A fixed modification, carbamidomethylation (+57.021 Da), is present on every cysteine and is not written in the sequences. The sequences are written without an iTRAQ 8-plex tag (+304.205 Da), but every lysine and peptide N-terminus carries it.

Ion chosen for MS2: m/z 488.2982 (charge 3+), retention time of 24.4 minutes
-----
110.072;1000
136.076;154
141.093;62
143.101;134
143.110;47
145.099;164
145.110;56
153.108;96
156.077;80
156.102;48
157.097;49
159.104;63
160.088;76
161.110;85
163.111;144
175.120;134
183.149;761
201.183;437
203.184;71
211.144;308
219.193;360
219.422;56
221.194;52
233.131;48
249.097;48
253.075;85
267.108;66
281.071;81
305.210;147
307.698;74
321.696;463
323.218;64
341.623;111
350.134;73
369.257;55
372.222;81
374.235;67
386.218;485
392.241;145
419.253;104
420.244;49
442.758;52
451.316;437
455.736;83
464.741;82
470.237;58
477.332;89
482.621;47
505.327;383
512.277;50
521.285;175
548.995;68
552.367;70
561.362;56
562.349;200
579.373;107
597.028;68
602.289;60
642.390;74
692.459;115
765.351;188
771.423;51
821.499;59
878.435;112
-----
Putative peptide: SLHELQK, probability 0.50; SLHEIQK, probability 0.50
Observed mass: 1461.873 Da
Identified fragments under the best match:
  110.072 imm H
  386.218 b(4) 2+
  321.696 b(3) 2+
  451.316 y(1)
  505.327 b(2)
  562.349 y(2)-NH3
  305.210 whole tag
  392.241 b(1)
  692.459 y(3)
  579.373 y(2)
  477.332 a(2)
  642.390 b(3)
  821.499 y(4)
  561.362 y(2)-H2O
  442.758 b(5) 2+
  771.423 b(4)
  482.621 p-NH3 3+

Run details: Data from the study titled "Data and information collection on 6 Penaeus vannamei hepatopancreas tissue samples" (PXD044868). organism=Penaeus vannamei. Recorded for this sample: material: hepatopancreas; treatment: white spot syndrome virus infection; time: 12 h post infection. Enzyme: trypsin. Instrument of acquisition: Q Exactive HF.